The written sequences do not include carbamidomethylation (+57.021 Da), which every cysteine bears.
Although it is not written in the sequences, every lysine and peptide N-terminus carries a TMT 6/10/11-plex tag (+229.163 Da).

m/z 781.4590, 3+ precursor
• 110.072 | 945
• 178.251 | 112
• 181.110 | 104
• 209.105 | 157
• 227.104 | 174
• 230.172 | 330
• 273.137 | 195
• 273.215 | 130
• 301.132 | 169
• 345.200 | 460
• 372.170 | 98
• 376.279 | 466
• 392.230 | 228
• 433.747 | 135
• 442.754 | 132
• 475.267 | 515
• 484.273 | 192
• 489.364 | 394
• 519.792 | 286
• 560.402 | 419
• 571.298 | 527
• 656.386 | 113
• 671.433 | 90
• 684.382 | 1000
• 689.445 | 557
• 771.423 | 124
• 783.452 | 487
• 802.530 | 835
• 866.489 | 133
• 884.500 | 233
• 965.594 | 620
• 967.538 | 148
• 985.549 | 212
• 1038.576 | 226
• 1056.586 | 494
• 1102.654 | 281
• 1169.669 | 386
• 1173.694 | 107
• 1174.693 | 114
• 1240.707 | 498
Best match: DPEIVTTALAHYLEALK, firm
Modified residues: only the fixed ones | Chemical formula: C102[13C]8H178N22[15N]2O31 | Theoretical neutral mass: 2341.3299 Da | Mass error: +10.8 ppm | Share of listed intensity explained: 86% | Cleavages seen: 15 of 16 | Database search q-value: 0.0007 | Protein match: Nickel-dependent hydrogenase large subunit (Dhaf_3270, B8G2D8) | Taxon: Desulfitobacterium hafniense | Precursor neutral mass: 2341.355 Da | Order not fixed by the main ion series: P2-E3
Peak labels:
| m/z | ion |
|---|---|
| 376.279 | y1 |
| 489.364 | y2 |
| 560.402 | y3 |
| 689.445 | y4 |
| 802.530 | y5 |
| 965.594 | y6 |
| 1102.654 | y7 |
| 1173.694 | y8 |
| 345.200 | b1 |
| 571.298 | b3 |
| 684.382 | b4 |
| 783.452 | b5 |
| 884.500 | b6 |
| 985.549 | b7 |
| 1056.586 | b8 |
| 1169.669 | b9 |
| 1240.707 | b10 |
| 671.433 | y4-H2O |
| 866.489 | b6-H2O |
| 967.538 | b7-H2O |
| 1038.576 | b8-H2O |
| 656.386 | a4 |
| 181.110 | internal AH-CO |
| 209.105 | internal AH |
| 227.104 | internal PE |
| 273.137 | internal HY-CO |
| 301.132 | internal HY |
| 372.170 | internal AHY |
| 110.072 | immonium H |
| 230.172 | tag ion |
| 1174.693 | y8 isotope |

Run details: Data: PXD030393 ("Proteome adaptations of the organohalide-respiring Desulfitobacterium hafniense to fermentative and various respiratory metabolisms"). Sample from Desulfitobacterium hafniense DCB-2. Sample conditions: strain: DCB-2; material: cells; extract: OFF-Gel peptide fraction; fraction: 02. Protease for the digest: trypsin. Precursors were fragmented using HCD; instrument: Orbitrap Fusion Lumos.